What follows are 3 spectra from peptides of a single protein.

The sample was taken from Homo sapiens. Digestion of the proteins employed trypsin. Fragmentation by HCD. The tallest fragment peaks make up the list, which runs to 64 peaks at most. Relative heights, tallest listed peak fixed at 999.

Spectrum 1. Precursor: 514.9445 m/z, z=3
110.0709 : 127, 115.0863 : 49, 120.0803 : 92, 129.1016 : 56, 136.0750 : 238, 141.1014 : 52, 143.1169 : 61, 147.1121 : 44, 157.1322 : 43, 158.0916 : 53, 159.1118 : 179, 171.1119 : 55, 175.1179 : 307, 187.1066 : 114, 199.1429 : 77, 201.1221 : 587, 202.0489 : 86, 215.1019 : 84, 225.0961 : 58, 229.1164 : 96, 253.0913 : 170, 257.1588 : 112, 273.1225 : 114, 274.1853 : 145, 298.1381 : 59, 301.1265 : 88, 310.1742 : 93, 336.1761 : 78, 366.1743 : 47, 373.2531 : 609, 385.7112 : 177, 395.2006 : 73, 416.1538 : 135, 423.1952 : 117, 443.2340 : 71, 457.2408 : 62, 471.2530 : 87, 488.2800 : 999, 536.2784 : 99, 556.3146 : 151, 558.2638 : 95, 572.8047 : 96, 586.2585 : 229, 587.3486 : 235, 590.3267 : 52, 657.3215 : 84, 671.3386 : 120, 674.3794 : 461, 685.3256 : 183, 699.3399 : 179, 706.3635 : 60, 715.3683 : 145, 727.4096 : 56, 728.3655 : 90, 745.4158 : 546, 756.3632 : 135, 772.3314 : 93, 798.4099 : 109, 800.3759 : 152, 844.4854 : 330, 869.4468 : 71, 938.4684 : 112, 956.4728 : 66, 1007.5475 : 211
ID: LGIDHYVASVN[Deamidated]VVR
Probability correct: 99%
Marked peaks: Imm-H 110.0709, Imm-Y 136.0750, a_2 143.1169, y_1-NH3 158.0916, internal-SV-CO 159.1118, b_2 171.1119, y_1 175.1179, internal-SV 187.1066, internal-VV 199.1429, internal-ID-CO 201.1221, internal-VN[Deamidated] 215.1019, internal-DH-CO 225.0961, internal-ID 229.1164, internal-DH 253.0913, y_2-NH3 257.1588, y_2 274.1853, internal-HY 301.1265, internal-IDH 366.1743, y_3 373.2531, internal-DHY 416.1538, internal-GIDH 423.1952, y_4-NH3 471.2530, y_4 488.2800, b_5 536.2784, y_10^2+ 572.8047, y_5 587.3486, y_6 674.3794, b_6 699.3399, y_13-H2O^2+ 706.3635, y_13^2+ 715.3683, y_7-H2O 727.4096, y_7 745.4158, b_7 798.4099, y_8 844.4854, b_8 869.4468, b_9-H2O 938.4684, b_9 956.4728, y_9 1007.5475

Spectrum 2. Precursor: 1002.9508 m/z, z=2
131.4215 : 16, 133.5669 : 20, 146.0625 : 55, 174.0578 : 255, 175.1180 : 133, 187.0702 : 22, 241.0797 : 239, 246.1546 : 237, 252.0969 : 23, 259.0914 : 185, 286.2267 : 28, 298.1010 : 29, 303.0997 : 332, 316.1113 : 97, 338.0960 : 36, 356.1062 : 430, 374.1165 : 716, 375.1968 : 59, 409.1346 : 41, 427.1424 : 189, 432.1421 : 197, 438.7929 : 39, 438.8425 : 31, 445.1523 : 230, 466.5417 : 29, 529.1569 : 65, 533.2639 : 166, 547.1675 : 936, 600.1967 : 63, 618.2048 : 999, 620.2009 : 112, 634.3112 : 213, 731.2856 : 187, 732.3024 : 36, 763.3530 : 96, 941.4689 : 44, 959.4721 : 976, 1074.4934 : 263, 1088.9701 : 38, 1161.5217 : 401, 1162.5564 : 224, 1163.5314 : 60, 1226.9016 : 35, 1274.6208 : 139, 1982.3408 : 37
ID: [Acetyl]-MEEDALLSDPVETSAEAR
Probability correct: 99%
Marked peaks: a_1 146.0625, b_1 174.0578, y_1 175.1180, internal-DA 187.0702, internal-EE-H2O 241.0797, y_2 246.1546, internal-EE 259.0914, internal-EDA-H2O 298.1010, b_2 303.0997, internal-EDA 316.1113, internal-EED-H2O 356.1062, internal-EED 374.1165, y_3 375.1968, b_3 432.1421, internal-EEDA 445.1523, b_4-H2O 529.1569, y_5 533.2639, b_4 547.1675, b_5-H2O 600.1967, b_5 618.2048, y_6 634.3112, b_6 731.2856, y_7 763.3530, y_9-H2O 941.4689, y_9 959.4721, y_10 1074.4934, y_11 1161.5217, y_12 1274.6208

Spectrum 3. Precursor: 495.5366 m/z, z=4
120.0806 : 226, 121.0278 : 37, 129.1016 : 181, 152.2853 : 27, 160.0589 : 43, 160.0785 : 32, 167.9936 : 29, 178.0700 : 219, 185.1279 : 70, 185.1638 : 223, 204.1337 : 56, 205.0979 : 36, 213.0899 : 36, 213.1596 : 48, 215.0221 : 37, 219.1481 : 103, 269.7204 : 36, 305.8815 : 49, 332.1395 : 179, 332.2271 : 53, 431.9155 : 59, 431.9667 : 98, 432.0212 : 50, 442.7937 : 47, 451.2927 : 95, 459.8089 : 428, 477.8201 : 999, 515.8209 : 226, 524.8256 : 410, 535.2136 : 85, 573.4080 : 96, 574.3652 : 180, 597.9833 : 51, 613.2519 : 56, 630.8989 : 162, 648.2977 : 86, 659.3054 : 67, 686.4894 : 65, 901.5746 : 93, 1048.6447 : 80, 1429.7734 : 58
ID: MTSTNLALVFGSALLKKGK
Probability correct: 99%
Marked peaks: Imm-F 120.0806, y_1-H2O 129.1016, y_2 204.1337, a_2 205.0979, y_3 332.2271, y_9^2+ 451.2927, y_10-H2O^2+ 515.8209, y_10^2+ 524.8256, b_5 535.2136, y_5 573.4080, y_11^2+ 574.3652, y_12^2+ 630.8989, b_6 648.2977, y_6 686.4894, y_9 901.5746, y_10 1048.6447

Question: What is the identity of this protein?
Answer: Rho GTPase-activating protein 36 (ARHGAP36, Q6ZRI8).

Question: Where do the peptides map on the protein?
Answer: MTSTNLALVFGSALLKKGK (374-392), LGIDHYVASVNVVR (403-416), MEEDALLSDPVETSAEAR (466-483).

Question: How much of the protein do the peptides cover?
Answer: 9% of the sequence (51 out of 547 residues).